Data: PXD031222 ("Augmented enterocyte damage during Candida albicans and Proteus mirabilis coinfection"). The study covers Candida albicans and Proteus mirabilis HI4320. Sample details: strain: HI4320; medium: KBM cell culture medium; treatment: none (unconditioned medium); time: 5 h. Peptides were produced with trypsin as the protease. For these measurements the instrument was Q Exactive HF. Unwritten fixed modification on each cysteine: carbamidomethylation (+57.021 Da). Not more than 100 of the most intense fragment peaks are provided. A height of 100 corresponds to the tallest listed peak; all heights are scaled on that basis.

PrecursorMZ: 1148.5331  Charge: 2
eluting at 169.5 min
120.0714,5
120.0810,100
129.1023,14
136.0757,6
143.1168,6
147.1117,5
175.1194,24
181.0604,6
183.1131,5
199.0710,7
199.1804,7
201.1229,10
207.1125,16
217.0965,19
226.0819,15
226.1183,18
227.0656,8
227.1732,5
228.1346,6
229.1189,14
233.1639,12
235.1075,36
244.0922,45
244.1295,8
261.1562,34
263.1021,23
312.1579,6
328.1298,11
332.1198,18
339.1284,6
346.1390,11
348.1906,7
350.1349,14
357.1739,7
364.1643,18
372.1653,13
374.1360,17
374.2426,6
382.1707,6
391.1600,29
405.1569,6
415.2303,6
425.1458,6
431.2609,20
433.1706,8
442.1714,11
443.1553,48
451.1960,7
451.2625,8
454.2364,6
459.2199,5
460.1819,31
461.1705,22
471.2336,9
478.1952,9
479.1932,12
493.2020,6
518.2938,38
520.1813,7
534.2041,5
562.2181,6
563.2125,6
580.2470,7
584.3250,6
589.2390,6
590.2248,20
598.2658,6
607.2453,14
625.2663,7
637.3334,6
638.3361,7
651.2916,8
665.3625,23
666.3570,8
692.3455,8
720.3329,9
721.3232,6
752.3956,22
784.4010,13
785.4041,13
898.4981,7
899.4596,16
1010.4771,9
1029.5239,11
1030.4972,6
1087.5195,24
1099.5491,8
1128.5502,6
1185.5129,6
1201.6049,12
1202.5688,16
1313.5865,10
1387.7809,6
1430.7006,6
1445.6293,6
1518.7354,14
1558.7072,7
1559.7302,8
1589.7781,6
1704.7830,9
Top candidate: QDFSFIIDQN(+0.98)GMFSFSGLNK, probability 0.99
Monoisotopic mass: 2295.0518 Da | Explained intensity: 57% | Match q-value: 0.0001 | Protein: Aminotransferase (aspC, B4EVB7) | Protein positions: 336-355 | Taxon: Proteus mirabilis | Residues whose order the peaks leave open: Q1-D2, D8-Q9
Matched peaks:
| m/z | ion |
|---|---|
| 120.0810 | imm(F) |
| 129.1023 | y(1)-H2O |
| 147.1117 | y(1) |
| 199.1804 | II-CO internal |
| 201.1229 | ID-CO internal |
| 207.1125 | FS-CO internal |
| 217.0965 | FS-H2O internal |
| 226.0819 | b(2)-H2O |
| 227.0656 | b(2)-NH3 |
| 227.1732 | II internal |
| 228.1346 | LN internal |
| 229.1189 | ID internal |
| 235.1075 | FS internal |
| 244.0922 | b(2) |
| 244.1295 | y(2)-NH3 |
| 261.1562 | y(2) |
| 263.1021 | DF internal |
| 348.1906 | SFI internal |
| 350.1349 | DFS internal |
| 357.1739 | IDQ internal |
| 374.1360 | b(3)-NH3 |
| 374.2426 | y(3) |
| 391.1600 | b(3) |
| 431.2609 | y(4) |
| 460.1819 | b(4)-H2O |
| 461.1705 | b(4)-NH3 |
| 478.1952 | b(4) |
| 518.2938 | y(5) |
| 607.2453 | b(5)-H2O |
| 625.2663 | b(5) |
| 665.3625 | y(6) |
| 720.3329 | b(6)-H2O |
| 721.3232 | b(6)-NH3 |
| 752.3956 | y(7) |
| 899.4596 | y(8) |
| 1030.4972 | y(9) |
| 1087.5195 | y(10) |
| 1185.5129 | y(11)-NH3 |
| 1202.5688 | y(11) |
| 1313.5865 | y(12)-NH3 |
| 1445.6293 | y(13) |
| 1558.7072 | y(14) |